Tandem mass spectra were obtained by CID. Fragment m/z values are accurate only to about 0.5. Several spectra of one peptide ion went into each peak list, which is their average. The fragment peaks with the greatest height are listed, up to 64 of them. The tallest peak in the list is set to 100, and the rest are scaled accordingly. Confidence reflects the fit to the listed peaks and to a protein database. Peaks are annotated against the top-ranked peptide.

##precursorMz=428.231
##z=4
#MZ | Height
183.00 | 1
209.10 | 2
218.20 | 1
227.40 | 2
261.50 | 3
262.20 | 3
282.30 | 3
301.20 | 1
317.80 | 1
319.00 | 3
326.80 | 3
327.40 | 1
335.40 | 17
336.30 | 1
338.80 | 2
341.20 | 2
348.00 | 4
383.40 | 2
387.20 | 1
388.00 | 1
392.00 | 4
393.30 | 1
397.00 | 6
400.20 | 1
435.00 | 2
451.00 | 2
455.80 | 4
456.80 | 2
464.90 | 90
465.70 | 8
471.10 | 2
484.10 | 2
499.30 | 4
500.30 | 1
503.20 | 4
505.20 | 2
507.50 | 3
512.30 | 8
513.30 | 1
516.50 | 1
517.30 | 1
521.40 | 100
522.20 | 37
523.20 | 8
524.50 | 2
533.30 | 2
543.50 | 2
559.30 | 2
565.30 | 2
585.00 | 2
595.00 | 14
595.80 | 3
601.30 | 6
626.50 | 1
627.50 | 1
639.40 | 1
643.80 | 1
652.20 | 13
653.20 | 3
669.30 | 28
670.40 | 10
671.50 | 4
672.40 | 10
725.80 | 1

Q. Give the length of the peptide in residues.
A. The peptide is 14 residues long.

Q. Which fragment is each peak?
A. 669.30: y5+, 335.40: y5++, 499.30: b4+, 464.90: b8++, 521.40: b9++ +L, 595.00: b10++ +F, 652.20: b11++ or y5-NH3+, 500.30: b4+ iso1, 670.40: y5+ iso1

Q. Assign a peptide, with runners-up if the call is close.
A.
* HFTLKSDVLFNFNK: 99%

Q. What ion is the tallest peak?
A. m/z 521.40: b9++, the first 9 residues (HFTLKSDVL), charge 2+.